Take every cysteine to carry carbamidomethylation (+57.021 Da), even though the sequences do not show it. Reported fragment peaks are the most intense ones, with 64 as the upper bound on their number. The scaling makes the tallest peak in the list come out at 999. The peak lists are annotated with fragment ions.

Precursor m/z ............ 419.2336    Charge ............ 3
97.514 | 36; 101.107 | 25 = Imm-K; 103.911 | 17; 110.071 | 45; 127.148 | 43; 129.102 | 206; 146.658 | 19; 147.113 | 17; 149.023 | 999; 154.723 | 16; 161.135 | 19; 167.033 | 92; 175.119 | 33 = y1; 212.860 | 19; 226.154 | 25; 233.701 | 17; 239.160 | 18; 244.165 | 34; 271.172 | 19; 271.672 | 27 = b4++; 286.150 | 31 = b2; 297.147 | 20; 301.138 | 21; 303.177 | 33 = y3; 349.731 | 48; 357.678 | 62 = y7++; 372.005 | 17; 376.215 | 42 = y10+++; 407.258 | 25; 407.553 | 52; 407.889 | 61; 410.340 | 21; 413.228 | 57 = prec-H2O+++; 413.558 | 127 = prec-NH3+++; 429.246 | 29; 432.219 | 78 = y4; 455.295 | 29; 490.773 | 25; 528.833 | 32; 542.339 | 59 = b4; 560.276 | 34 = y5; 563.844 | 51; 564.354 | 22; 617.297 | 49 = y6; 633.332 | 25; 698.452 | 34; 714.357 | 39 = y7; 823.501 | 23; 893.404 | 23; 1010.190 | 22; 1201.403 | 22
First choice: ERKKPGQEGAR 0.99
Modified residues: none
Formula: C51H90N20O17
Calculated monoisotopic mass: 1254.6793 Da
Error: -0.2 ppm
Intensity explained: 24%
Bonds covered: 8 of 10
Measured neutral mass: 1254.679 Da
Order not fixed by the main ion series: G9-A10

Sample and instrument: The study covers Homo sapiens and Mus musculus. Cleavage enzyme: trypsin. Instrument | Q Exactive.